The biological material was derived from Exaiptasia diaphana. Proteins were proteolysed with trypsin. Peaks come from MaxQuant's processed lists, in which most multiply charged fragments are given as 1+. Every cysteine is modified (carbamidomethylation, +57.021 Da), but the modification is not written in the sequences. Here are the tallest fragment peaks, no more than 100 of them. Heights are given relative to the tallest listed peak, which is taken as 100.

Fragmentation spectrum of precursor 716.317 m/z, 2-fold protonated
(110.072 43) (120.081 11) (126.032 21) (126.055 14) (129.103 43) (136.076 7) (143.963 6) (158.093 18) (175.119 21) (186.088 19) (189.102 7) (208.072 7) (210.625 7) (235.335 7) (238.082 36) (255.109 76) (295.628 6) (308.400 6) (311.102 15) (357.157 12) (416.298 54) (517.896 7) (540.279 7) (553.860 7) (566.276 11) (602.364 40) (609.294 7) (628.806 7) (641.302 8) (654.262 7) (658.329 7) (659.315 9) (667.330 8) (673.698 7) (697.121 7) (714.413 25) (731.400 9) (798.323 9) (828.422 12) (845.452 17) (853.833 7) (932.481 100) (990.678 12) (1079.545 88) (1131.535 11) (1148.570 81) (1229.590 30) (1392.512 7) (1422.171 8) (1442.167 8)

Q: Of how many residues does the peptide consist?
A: 12 residues.

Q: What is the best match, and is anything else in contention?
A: NAS[+79.9663]FSNEADKIR, very high, 99%

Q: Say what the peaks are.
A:
- y1, 175.119
- y3, 416.298
- y5, 602.364
- y6, 731.400
- y7, 845.452
- y8, 932.481
- y9, 1079.545
- y9(2+), 540.279
- b2, 186.088
- y7-NH3, 828.422
- y10-H3PO4, 1148.570
- b3-H3PO4, 255.109
- a2, 158.093
- precursor-H3PO4(2+), 667.330
- imm(F), 120.081

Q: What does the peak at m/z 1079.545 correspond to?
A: The ion observed at m/z 1079.545 is y9. It represents the last 9 residues (FSNEADKIR), charge 1+.

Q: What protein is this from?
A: Uncharacterized protein (A0A913XYQ0), residues 187 to 198.